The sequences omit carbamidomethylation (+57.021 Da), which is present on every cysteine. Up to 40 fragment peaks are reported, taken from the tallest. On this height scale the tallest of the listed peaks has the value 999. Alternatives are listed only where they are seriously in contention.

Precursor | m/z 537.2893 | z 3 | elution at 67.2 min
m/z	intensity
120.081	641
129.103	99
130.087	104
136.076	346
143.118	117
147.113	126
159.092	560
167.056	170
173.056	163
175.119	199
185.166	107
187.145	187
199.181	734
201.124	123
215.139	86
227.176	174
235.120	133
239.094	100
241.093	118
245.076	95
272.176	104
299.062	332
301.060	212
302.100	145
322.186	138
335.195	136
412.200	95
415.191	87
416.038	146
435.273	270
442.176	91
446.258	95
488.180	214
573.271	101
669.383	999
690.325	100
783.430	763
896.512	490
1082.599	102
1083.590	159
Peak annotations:
120.08 immonium F
159.09 immonium W
173.06 internal GD
175.12 y1
199.18 a2
227.18 b2
235.12 internal PH
245.08 internal DE
302.10 internal GDE
322.19 y2
335.20 y5(2+)
435.27 y3
488.18 internal GDEW
669.38 y5
783.43 y6
896.51 y7
1082.60 y8
Ranking:
1) ILGDEWLNPHLFR, 99%
PTMs: none | Chemical formula: C76H112N20O19 | Theoretical neutral mass: 1608.8413 Da | Precursor error: +3.0 ppm | Share of listed intensity explained: 65% | Bond coverage: 8 of 12 | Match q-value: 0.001 | Precursor neutral mass: 1608.846 Da | Cleavage: one end was not made by the enzyme | Residues the ladder does not order: G3-E5, P9-H10

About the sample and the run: Digestion enzyme: trypsin. The experiment used HCD for fragmentation.